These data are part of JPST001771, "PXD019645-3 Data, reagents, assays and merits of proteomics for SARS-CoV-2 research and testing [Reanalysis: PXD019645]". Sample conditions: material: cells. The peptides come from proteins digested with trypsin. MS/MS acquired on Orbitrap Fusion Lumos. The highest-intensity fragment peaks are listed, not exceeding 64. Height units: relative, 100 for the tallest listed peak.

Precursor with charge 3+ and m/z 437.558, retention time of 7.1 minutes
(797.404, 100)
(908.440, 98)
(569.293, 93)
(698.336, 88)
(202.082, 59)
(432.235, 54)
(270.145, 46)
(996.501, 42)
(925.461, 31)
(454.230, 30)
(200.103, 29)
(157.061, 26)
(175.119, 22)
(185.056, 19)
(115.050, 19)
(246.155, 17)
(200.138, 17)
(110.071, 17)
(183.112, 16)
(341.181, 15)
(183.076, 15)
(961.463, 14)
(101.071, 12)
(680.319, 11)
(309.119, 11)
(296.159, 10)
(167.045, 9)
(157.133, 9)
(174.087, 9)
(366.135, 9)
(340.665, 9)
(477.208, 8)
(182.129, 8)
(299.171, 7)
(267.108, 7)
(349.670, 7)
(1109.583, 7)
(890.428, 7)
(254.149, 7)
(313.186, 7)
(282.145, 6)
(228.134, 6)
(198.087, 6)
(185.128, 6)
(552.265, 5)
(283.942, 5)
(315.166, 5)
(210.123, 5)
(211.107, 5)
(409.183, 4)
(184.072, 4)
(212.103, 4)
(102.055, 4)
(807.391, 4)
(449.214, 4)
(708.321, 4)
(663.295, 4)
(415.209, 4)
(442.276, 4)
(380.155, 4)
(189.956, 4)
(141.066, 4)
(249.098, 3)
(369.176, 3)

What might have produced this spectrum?
SNLAQVEHWAR 99%

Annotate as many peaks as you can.
  101.071 immonium Q
  102.055 immonium E
  110.071 immonium H
  157.133 internal-LA-CO
  174.087 a2
  175.119 y1
  184.072 b2-H2O
  185.056 b2-NH3
  185.128 internal-LA
  200.103 internal-AQ
  200.138 internal-NL-CO
  202.082 b2
  228.134 internal-NL
  246.155 y2
  249.098 internal-EH-H2O
  267.108 internal-EH
  299.171 internal-NLA
  313.186 internal-LAQ
  315.166 b3
  340.665 y5-H2O++
  349.670 y5++
  369.176 b4-NH3
  415.209 y3-NH3
  432.235 y3
  454.230 y7-H2O++
  552.265 y4-NH3
  569.293 y4
  680.319 y5-H2O
  698.336 y5
  797.404 y6
  908.440 y7-NH3
  925.461 y7
  996.501 y8
  1109.583 y9

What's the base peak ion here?
m/z 797.404 is due to y6, that is, the last 6 residues (VEHWAR), charge 1+.

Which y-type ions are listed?
y1, y2, y3, y4, y5, y6, y7, y8 and y9.

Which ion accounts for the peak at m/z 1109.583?
Peak at m/z 1109.583, assigned y9: the last 9 residues (LAQVEHWAR), charge 1+.